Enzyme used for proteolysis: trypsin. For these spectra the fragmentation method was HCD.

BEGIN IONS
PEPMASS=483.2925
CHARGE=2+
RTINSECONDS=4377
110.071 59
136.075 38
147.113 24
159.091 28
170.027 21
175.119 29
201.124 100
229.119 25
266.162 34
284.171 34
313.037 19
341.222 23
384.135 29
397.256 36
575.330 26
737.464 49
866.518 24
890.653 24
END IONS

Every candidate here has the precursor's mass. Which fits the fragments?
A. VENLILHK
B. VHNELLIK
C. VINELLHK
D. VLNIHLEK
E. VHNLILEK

Answer: A, VENLILHK. b and y ion matches: 6 for A, 2 for B, 4 for C, 2 for D and 2 for E.

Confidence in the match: 0.99
Annotated peaks:
110.07 → imm H
147.11 → y1
201.12 → a2
229.12 → b2
266.16 → y2-H2O
284.17 → y2
397.26 → y3
737.46 → y6
866.52 → y7